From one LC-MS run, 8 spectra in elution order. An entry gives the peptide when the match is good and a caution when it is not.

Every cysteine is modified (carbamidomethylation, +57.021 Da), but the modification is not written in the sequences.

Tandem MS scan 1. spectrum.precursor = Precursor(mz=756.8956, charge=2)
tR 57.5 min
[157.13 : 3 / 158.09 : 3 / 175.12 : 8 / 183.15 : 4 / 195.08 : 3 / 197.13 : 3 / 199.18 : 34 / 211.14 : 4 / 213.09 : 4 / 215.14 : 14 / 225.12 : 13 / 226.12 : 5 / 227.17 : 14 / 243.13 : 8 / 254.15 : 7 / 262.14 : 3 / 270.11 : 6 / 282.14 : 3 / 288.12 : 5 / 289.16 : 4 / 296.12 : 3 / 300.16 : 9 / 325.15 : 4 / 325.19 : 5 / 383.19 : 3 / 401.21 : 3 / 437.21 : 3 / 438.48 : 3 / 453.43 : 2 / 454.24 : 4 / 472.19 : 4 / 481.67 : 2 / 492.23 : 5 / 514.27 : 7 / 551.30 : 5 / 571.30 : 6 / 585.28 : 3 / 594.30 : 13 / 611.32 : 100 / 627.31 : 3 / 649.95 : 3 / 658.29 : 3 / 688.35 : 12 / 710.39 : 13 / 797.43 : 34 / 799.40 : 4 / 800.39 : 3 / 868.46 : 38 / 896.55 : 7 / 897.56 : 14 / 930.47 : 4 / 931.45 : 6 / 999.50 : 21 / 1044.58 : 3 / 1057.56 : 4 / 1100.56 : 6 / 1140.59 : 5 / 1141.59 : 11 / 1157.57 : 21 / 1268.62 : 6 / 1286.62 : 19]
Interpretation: LIEGTMASVPPQGGR - firm
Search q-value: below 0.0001
Stretches of unproven order: T5-M6, P11-Q12
Ion assignments:
m/z 611.32: y(6)
m/z 868.46: y(9)
m/z 199.18: a(2)
m/z 797.43: y(8)
m/z 1157.57: y(12)
m/z 1286.62: y(13)
m/z 227.17: b(2)
m/z 594.30: y(6)-NH3
m/z 710.39: y(7)
m/z 175.12: y(1)
m/z 514.27: y(5)
m/z 270.11: internal EGT-H2O
m/z 1100.56: y(11)
m/z 288.12: internal EGT
m/z 289.16: y(3)
m/z 197.13: internal VP
m/z 401.21: internal IEGT
m/z 627.31: b(6)-H2O
m/z 437.21: internal PPQGG
m/z 158.09: y(1)-NH3
Probably mixed in: ELGAPLNQPVTEDK (2+), giving b(2) 243.13, y(2) 262.14, b(3) 300.16, y(4) 492.23, y(6) 688.35, y(10) 1140.59

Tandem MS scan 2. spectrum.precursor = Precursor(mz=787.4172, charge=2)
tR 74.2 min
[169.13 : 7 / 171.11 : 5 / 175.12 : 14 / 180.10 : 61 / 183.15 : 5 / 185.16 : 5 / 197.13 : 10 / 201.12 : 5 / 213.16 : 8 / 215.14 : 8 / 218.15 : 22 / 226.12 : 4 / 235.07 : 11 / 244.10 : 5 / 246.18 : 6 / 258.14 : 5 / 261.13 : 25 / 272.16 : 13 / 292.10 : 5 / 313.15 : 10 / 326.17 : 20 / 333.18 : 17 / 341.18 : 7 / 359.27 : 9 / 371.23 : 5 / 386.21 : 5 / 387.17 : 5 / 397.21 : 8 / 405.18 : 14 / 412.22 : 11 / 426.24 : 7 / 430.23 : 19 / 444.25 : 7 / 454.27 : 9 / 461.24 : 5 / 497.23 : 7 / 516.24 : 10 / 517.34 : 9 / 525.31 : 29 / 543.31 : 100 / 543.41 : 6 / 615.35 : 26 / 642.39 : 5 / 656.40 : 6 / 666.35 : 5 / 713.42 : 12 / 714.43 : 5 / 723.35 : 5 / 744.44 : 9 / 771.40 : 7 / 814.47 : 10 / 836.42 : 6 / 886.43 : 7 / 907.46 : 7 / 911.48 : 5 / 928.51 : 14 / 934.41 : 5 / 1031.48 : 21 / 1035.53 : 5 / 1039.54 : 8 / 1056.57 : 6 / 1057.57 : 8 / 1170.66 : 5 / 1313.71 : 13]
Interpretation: IM[Oxidation]SGLQNTGLPLDAK - firm
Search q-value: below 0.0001
Stretches of unproven order: I1-M2, S3-G4, P11-L12, A14-K15
Ion assignments:
m/z 543.31: y(5)
m/z 525.31: y(5)-H2O
m/z 261.13: b(2)
m/z 218.15: y(2)
m/z 326.17: internal PLD
m/z 333.18: y(3)
m/z 405.18: b(4)
m/z 928.51: y(9)
m/z 1313.71: y(13)
m/z 272.16: internal TGL
m/z 713.42: y(7)
m/z 197.13: b(2)-CH4SO
m/z 814.47: y(8)
m/z 397.21: internal PLDA
m/z 1039.54: y(10)-NH3
m/z 341.18: b(4)-CH4SO
m/z 656.40: y(6)
m/z 1056.57: y(10)
m/z 292.10: internal M[Oxidation]SG
m/z 386.21: internal SGLQ
m/z 387.17: b(4)-H2O
m/z 258.14: internal SGL
m/z 201.12: y(2)-NH3
m/z 911.48: y(9)-NH3

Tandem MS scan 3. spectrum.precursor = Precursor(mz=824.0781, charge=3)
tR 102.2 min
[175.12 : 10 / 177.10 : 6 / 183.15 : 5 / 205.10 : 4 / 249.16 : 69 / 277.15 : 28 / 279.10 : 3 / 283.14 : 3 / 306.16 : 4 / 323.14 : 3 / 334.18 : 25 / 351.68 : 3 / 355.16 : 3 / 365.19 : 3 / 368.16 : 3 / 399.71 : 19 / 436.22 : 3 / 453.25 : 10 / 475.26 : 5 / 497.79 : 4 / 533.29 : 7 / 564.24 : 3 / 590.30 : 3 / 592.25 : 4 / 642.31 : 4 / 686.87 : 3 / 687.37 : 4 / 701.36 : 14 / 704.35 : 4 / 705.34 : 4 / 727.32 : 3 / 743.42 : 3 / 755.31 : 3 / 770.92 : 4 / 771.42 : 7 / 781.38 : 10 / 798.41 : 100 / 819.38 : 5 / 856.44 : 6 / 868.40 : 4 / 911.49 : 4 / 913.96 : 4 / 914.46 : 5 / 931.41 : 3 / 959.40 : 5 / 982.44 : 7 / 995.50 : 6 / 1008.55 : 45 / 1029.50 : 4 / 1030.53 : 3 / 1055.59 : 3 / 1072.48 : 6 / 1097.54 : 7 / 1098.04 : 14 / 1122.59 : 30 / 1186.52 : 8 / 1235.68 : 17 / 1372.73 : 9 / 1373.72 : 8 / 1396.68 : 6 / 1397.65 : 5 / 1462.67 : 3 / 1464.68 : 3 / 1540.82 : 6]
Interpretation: YLGFYDGNPAHLNPLPPEQTAR - firm
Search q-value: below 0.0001
Stretches of unproven order: Y1-L2, G7-N8, P9-A10, P17-E18, Q19-A21
Ion assignments:
m/z 798.41: y(7)
m/z 249.16: a(2)
m/z 1008.55: y(9)
m/z 1122.59: y(10)
m/z 277.15: b(2)
m/z 334.18: b(3)
m/z 399.71: y(7) 2+
m/z 1235.68: y(11)
m/z 1098.04: y(20) 2+ M+1
m/z 701.36: y(6)
m/z 781.38: y(7)-NH3
m/z 175.12: y(1)
m/z 1372.73: y(12)
m/z 1097.54: y(20) 2+
m/z 995.50: y(18) 2+
m/z 1540.82: y(14)
m/z 177.10: internal GF-CO
m/z 856.44: y(16) 2+
m/z 914.46: y(17) 2+ M+1
m/z 475.26: y(4)
m/z 911.49: y(8)
m/z 306.16: internal PAH
m/z 687.37: y(12) 2+ M+1
m/z 913.96: y(17) 2+
m/z 770.92: y(14) 2+
m/z 205.10: internal GF
m/z 365.19: internal HLN
m/z 368.16: internal GFY
m/z 1462.67: b(13)
m/z 686.87: y(12) 2+
m/z 279.10: internal YD
m/z 355.16: internal PEQ
m/z 283.14: internal NPA

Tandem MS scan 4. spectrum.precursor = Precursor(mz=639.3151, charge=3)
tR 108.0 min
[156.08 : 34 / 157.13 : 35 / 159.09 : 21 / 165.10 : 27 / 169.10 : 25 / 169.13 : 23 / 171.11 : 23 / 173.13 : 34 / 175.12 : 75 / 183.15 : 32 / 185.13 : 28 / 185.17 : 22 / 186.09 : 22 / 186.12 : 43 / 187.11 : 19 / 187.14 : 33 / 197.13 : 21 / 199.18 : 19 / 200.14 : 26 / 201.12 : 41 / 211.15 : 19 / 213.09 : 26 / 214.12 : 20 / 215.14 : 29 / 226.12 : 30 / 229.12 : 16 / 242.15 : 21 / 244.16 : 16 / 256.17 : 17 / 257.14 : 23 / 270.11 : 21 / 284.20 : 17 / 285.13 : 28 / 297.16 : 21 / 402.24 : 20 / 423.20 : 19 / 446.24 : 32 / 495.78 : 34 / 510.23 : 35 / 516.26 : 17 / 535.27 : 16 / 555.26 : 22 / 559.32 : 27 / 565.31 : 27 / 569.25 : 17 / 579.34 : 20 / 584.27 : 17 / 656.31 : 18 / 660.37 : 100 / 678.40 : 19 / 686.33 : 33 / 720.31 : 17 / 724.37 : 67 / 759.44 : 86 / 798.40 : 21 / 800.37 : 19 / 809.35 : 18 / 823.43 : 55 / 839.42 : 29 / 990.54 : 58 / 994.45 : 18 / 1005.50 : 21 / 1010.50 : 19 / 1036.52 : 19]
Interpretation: FCTTEGLANVVTLSTM[Oxidation]R - good
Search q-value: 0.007
Stretches of unproven order: F1-L7, A8-V10, T12-L13, T15-M16
Ion assignments:
m/z 660.37: y(6)-CH4SO
m/z 759.44: y(7)-CH4SO
m/z 175.12: y(1)
m/z 724.37: y(6)
m/z 823.43: y(7)
m/z 510.23: y(4)
m/z 446.24: y(4)-CH4SO
m/z 559.32: y(5)-CH4SO
m/z 423.20: y(3)
m/z 809.35: b(7)

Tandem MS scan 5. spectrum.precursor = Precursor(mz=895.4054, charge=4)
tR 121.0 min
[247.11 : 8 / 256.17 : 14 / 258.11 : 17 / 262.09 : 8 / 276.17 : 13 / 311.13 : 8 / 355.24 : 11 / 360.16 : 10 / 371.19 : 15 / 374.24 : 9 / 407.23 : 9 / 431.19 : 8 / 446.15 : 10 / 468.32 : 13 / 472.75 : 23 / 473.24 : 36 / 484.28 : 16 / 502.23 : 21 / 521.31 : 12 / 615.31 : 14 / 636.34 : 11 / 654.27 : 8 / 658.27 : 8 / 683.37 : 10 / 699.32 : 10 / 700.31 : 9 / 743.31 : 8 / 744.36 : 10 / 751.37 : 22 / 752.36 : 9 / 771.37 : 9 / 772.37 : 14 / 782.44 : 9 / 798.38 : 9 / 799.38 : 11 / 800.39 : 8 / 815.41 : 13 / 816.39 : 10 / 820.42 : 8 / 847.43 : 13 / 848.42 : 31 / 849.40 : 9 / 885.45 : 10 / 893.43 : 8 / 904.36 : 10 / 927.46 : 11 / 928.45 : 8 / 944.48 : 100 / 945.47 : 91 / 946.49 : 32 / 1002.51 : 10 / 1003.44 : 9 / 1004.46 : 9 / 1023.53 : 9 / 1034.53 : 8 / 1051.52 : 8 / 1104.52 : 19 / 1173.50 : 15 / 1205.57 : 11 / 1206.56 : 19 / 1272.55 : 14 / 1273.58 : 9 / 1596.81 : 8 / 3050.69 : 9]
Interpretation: LMDAALEAGADDVVTNDDESIEVTCPPNDFGAVK - good
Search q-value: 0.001
Stretches of unproven order: L1-D3, G9-D12, V13-V23, P27-N28, G31-K34
Ion assignments:
m/z 944.48: y(9)
m/z 472.75: y(9) 2+
m/z 502.23: b(5)
m/z 1104.52: y(10)
m/z 258.11: internal DAA
m/z 1173.50: b(12)
m/z 371.19: internal DAAL
m/z 615.31: b(6)
m/z 256.17: internal AAL
m/z 847.43: y(8)
m/z 815.41: b(8)
m/z 521.31: y(5)
m/z 927.46: y(9)-NH3
m/z 636.34: y(6)
m/z 1205.57: y(11)
m/z 744.36: b(7)
m/z 360.16: b(3)
m/z 446.15: internal TNDD
m/z 374.24: y(4)
m/z 431.19: b(4)

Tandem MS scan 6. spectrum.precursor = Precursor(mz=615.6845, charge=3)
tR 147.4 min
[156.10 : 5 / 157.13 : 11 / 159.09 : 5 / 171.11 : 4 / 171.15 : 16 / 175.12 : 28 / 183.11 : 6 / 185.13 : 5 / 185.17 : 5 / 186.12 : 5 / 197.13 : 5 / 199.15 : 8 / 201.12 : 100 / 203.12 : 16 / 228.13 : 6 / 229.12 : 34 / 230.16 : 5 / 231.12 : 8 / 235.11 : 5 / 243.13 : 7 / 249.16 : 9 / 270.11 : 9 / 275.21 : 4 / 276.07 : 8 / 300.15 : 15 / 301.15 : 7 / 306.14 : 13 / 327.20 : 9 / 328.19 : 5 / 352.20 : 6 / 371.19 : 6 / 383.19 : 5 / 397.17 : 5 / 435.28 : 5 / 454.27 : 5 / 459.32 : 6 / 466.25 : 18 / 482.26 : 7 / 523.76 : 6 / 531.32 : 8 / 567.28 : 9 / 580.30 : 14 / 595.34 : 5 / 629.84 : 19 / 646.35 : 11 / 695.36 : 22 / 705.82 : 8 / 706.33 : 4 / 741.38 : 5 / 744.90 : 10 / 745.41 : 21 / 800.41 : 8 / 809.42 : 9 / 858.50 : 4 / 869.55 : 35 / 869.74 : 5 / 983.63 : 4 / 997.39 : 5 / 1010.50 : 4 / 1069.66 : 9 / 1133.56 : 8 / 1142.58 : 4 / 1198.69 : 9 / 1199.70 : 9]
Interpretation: DIAAYIESLPGDLVLKK - good
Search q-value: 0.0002
Stretches of unproven order: D1-I2, Y5-I6, S8-L9, P10-L15
Ion assignments:
m/z 201.12: a(2)
m/z 869.55: y(8)
m/z 229.12: b(2)
m/z 300.15: b(3)
m/z 306.14: internal AAY
m/z 270.11: internal PGD
m/z 1199.70: y(11) M+1
m/z 1198.69: y(11)
m/z 1069.66: y(10)
m/z 371.19: b(4)
m/z 383.19: internal LPGD
m/z 595.34: internal PGDLVL
m/z 435.28: y(8) 2+
m/z 328.19: internal DLV
m/z 275.21: y(2)

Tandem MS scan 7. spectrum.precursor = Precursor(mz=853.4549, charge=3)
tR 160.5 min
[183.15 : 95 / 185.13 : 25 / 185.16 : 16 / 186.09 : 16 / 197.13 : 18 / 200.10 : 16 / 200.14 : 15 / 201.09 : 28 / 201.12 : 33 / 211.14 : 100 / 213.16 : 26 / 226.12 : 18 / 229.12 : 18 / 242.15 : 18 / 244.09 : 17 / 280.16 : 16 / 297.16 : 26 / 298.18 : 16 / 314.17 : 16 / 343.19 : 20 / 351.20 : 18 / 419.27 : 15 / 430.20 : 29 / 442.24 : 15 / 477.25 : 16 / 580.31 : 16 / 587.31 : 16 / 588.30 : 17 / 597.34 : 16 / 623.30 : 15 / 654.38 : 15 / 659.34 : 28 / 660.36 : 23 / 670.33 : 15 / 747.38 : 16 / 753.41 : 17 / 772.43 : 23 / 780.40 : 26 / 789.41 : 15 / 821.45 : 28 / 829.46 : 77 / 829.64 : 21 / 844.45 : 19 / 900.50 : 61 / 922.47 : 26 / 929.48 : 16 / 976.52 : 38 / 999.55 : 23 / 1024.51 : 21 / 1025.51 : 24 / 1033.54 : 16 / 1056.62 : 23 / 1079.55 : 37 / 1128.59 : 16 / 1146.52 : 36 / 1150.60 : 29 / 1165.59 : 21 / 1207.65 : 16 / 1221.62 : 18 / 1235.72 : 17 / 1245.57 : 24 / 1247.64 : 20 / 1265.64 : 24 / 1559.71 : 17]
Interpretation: EAAGPLTLEAALSLAAGSNFNLSAAAK - tentative
Ion assignments:
m/z 1079.55: y(11)
m/z 201.12: y(2)-NH3
m/z 1150.60: y(12)
m/z 201.09: b(2)
m/z 659.34: y(14)-NH3 2+
m/z 821.45: y(8)
m/z 1221.62: y(13)
m/z 753.41: b(8)
m/z 200.14: y(2)-H2O

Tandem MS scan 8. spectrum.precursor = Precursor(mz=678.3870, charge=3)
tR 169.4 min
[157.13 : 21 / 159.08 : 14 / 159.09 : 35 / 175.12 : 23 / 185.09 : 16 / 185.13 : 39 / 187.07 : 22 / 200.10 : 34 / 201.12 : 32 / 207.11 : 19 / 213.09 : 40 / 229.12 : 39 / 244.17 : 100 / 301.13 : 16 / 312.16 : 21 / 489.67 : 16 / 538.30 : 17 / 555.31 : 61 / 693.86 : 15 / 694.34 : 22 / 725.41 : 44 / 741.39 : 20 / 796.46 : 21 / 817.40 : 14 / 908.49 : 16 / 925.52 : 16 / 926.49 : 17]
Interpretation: VEVNWLIALAQAGLPDVPK - good
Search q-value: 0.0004
Stretches of unproven order: V1-E2, V3-L6, I7-A8, L9-Q11, G13-L14, P15-V17, P18-K19
Ion assignments:
m/z 244.17: y(2)
m/z 555.31: y(5)
m/z 725.41: y(7)
m/z 213.09: internal PD
m/z 185.13: internal IA
m/z 229.12: b(2)
m/z 159.09: imm. W
m/z 200.10: internal AQ
m/z 201.12: a(2)
m/z 796.46: y(8)
m/z 312.16: internal PDV
m/z 157.13: internal IA-CO
m/z 741.39: b(6)
m/z 185.09: internal PD-CO
m/z 925.52: b(8)
m/z 908.49: b(8)-NH3

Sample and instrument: Source organism: Cupriavidus metallidurans CH34. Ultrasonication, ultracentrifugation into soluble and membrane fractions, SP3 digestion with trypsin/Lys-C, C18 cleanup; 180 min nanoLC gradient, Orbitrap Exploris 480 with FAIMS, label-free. Digestion enzyme: trypsin. Precursors were fragmented using HCD; instrument: Orbitrap Exploris 480.